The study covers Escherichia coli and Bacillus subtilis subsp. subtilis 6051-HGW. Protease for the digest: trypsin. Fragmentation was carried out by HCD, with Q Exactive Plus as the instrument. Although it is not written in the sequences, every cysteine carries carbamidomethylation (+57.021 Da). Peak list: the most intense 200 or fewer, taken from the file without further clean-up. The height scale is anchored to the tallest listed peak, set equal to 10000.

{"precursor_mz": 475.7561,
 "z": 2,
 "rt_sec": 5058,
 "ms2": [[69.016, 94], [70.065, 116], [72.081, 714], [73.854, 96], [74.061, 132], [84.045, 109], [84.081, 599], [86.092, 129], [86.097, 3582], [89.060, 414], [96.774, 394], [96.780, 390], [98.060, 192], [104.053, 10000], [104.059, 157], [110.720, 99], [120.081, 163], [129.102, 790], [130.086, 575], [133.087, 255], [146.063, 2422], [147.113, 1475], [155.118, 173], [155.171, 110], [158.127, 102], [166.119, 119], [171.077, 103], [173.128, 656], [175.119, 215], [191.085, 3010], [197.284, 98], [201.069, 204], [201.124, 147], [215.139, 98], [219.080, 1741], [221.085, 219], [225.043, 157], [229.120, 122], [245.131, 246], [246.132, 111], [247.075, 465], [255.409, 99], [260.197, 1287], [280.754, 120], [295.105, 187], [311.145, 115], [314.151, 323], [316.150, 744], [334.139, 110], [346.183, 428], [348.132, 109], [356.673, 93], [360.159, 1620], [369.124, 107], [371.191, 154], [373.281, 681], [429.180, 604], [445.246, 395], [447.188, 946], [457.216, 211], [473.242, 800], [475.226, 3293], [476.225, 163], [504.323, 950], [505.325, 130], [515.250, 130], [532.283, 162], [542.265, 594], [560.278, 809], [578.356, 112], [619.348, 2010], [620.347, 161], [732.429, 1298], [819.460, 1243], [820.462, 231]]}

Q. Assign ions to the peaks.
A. immonium K-NH3 84.081; immonium L/I 86.097; immonium M 104.053; y1-H2O 129.102; y1-NH3 130.086; y1 147.113; SI-CO internal 173.128; a2 191.085; b2-H2O 201.069; SI internal 201.124; b2 219.080; ID internal 229.120; ML internal 245.131; DM internal 247.075; y2 260.197; b3-H2O 314.151; SID internal 316.150; IDM internal 360.159; y3 373.281; b4-H2O 429.180; b4 447.188; IDML internal 473.242; y4 504.323; y4 13C 505.325; y5 619.348; y5 13C 620.347; y6 732.429; y7 819.460; y7 13C 820.462

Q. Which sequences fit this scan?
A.
- MSIDMLIK | 99%

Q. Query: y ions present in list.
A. y1, y2, y3, y4, y5, y6 and y7.